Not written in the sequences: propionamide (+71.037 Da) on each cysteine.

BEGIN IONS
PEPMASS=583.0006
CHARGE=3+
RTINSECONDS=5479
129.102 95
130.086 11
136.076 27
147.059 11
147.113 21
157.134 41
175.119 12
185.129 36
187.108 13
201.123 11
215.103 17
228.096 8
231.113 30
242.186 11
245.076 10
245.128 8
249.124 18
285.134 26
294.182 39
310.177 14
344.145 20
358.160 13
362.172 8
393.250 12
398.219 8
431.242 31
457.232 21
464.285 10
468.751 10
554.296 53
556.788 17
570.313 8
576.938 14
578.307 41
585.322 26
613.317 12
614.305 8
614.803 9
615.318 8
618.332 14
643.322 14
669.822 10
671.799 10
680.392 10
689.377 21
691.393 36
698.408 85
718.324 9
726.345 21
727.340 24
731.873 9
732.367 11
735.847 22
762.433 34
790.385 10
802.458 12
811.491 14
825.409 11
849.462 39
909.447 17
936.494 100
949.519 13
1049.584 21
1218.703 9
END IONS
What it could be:
1. LKVDELISSAIFHFK [99%]
PTMs: none; Backbone bonds with an ion: 11 of 14; From protein: Interferon-induced protein with tetratricopeptide repeats 5 (IFIT5, Q13325); Residues: 314-328; Observed mass: 1745.980 Da; Residues whose order the peaks leave open: L1-K2, V3-E5
Assigned peaks:
y(8)	936.494
y(1)-H2O	129.102
b(6)	698.408
y(4)	578.307
y(2)	294.182
y(7)	849.462
y(5)	691.393
y(6)	762.433
y(3)	431.242
b(5)	585.322
y(1)	147.113
y(9)	1049.584
internal VDEL	457.232
internal VDE	344.145
b(7)	811.491
internal DEL	358.160
b(2)	242.186
y(1)-NH3	130.086
y(8)++	468.751
b(6)-H2O	680.392
internal IFH	398.219

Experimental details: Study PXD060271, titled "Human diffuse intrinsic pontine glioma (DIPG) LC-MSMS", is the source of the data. The biological source of the sample is Homo sapiens. The enzyme used for digestion was trypsin. Acquired on Q Exactive HF with HCD.